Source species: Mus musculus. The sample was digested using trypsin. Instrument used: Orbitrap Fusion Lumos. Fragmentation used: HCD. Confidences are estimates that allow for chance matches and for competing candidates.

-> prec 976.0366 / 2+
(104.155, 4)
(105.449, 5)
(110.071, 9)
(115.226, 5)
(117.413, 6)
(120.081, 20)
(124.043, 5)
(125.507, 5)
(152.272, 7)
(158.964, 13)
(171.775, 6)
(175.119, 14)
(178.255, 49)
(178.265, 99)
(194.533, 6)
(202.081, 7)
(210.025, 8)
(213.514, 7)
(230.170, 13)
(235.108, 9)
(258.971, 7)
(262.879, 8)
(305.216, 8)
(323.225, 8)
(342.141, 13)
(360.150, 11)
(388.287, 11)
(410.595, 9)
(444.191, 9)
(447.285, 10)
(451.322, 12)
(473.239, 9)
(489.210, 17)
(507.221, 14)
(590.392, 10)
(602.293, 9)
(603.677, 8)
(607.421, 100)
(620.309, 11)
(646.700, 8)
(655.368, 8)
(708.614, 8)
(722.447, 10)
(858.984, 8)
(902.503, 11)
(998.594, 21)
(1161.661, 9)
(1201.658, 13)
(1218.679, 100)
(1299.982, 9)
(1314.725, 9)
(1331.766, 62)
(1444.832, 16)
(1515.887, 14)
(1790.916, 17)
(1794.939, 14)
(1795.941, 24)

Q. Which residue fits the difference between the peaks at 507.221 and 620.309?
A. Gap: 113.088 | Match: leucine or isoleucine (L/I) | Residue mass: 113.084

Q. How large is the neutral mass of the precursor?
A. A neutral mass of 1950.059 Da follows from (m/z − 1.00728) × 2.

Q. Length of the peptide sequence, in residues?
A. Residue count: 15.

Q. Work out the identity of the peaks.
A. 120.081 [imm. F], 175.119 [y1], 202.081 [internal SGG], 235.108 [b2], 305.216 [whole tag], 489.210 [b6-H2O], 507.221 [b6], 590.392 [y2-NH3], 602.293 [b7-H2O], 607.421 [y2], 620.309 [b7], 722.447 [y3], 858.984 [y13++], 902.503 [y14++], 998.594 [y5], 1161.661 [y6], 1201.658 [y7-NH3], 1218.679 [y7], 1314.725 [y8-NH3], 1331.766 [y8], 1515.887 [y10]

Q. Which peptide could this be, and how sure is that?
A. FSGGSAIIGYYLDK[TMTpro]R, probability 0.99

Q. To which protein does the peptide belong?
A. Myomesin 2 (Myom2, Q14BI5), residues 736 to 750.

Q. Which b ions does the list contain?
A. b2, b6 and b7.

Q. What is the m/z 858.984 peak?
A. The ion y13++ gives the peak at m/z 858.984; it corresponds to the last 13 residues (GGSAIIGYYLDKR), charge 2+.